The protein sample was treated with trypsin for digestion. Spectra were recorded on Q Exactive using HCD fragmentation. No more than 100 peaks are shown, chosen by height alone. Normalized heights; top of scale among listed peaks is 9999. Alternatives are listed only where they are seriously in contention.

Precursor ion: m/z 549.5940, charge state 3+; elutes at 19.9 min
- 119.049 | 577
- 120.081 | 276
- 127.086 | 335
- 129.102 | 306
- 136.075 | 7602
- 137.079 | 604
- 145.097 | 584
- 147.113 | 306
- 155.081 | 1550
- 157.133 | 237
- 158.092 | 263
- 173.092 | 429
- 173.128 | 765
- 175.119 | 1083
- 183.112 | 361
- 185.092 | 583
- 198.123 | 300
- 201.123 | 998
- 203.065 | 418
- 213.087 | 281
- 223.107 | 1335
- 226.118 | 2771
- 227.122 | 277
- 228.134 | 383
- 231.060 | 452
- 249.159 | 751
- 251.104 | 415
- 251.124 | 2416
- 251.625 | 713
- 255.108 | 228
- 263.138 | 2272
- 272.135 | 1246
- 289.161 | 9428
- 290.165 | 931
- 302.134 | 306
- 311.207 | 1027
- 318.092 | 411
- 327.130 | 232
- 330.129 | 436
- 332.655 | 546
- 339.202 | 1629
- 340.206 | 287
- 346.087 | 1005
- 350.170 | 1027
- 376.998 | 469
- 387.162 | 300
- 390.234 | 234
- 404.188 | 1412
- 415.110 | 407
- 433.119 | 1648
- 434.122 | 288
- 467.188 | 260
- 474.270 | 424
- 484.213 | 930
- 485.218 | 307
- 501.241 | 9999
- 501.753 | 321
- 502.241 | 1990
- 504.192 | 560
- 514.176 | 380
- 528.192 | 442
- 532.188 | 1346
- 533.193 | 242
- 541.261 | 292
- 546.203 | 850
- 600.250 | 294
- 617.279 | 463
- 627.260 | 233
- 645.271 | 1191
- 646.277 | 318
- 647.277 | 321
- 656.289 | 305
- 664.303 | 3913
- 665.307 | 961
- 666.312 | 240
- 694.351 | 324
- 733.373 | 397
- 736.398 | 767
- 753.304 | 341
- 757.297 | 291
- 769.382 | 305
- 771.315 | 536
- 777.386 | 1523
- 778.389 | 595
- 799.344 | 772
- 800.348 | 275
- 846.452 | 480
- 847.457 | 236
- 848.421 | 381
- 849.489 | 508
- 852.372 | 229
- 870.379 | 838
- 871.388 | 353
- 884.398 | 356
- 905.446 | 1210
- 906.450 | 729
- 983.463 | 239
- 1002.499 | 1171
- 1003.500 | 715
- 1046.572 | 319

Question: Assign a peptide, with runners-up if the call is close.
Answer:
1. ISDDDVPGALYPDNR, probability 99%

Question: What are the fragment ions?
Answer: [(175.119, "y1"), (289.161, "y2"), (404.188, "y3"), (501.241, "y4"), (251.124, "y4^2"), (664.303, "y5"), (332.655, "y5^2"), (777.386, "y6"), (848.421, "y7"), (905.446, "y8"), (1002.499, "y9"), (501.753, "y9^2"), (201.123, "b2"), (546.203, "b5"), (645.271, "b6"), (799.344, "b8"), (870.379, "b9"), (983.463, "b10"), (158.092, "y1-NH3"), (272.135, "y2-NH3"), (387.162, "y3-NH3"), (484.213, "y4-NH3"), (647.277, "y5-NH3"), (183.112, "b2-H2O"), (528.192, "b5-H2O"), (627.260, "b6-H2O"), (852.372, "b9-H2O"), (173.128, "a2"), (617.279, "a6"), (127.086, "int(PG-CO)"), (155.081, "int(PG)"), (185.092, "int(PD-CO)"), (203.065, "int(SD)"), (213.087, "int(PD)"), (226.118, "int(PGA)"), (231.060, "int(DD)"), (318.092, "int(SDD)"), (327.130, "int(PDN)"), (330.129, "int(DDV)"), (339.202, "int(PGAL)"), (346.087, "int(DDD)"), (433.119, "int(SDDD)"), (136.075, "Imm-Y"), (137.079, "Imm-Y isotope"), (227.122, "int(PGA) isotope"), (251.625, "y4^2 isotope"), (290.165, "y2 isotope"), (340.206, "int(PGAL) isotope"), (434.122, "int(SDDD) isotope"), (485.218, "y4-NH3 isotope"), (502.241, "y4 isotope"), (646.277, "b6 isotope"), (665.307, "y5 isotope"), (666.312, "y5 2nd isotope"), (778.389, "y6 isotope"), (800.348, "b8 isotope"), (871.388, "b9 isotope"), (906.450, "y8 isotope"), (1003.500, "y9 isotope")]